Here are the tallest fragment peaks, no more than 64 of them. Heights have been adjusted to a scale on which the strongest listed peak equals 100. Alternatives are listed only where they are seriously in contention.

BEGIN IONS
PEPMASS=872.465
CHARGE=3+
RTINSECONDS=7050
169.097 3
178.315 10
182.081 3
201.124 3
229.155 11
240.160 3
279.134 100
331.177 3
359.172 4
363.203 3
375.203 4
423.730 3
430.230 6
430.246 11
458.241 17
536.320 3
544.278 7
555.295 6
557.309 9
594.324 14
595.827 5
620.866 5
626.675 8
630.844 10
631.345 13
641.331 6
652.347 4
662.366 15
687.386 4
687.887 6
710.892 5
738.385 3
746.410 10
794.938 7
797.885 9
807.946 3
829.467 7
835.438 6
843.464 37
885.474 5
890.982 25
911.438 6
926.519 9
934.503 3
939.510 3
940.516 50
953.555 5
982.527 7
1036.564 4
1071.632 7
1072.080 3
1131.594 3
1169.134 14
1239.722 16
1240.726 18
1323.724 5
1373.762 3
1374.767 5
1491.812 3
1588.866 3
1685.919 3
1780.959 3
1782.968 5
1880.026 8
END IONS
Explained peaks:
y(1) +Y	182.08
y(2) +P	279.13
y(5) +PPA	544.28
y(6) +P	641.33
y(7) +P	738.39
y(8) +P	835.44
y(17)^2+	885.47
y(19)^2+ +PP	982.53
b(4)	359.17
b(5) +V	458.24
b(6) +P	555.30
b(7) +P	652.35
b(18)	1780.96
b(18)^2+	890.98
b(19)^2+ +P	939.51
b(21)^2+ +PP	1036.56
b(24)^2+ +PPA	1169.13
a(4)	331.18
a(5)	430.25
internal-PPPA	363.20
internal-PPPPPA	557.31
Matches:
1) GPGFVPPPPPPPYGPGRIPPPPPAPY [probable]
Modifications: none
Formula: C130H183N29O29
Theoretical neutral mass: 2614.3737 Da
Explained intensity: 40%
Cleavages seen: 11 of 25
Species: Homo sapiens
Order taken from the database: G1-F4, P10-I18, P22-A24

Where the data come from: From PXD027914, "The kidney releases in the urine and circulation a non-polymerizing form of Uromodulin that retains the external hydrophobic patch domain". Sample from Homo sapiens. Conditions of this sample: method: Orbitrap Fusion Lumos, chymotrypsin digest, EThcD. Digestion protease: chymotrypsin. Fragmentation used: HCD.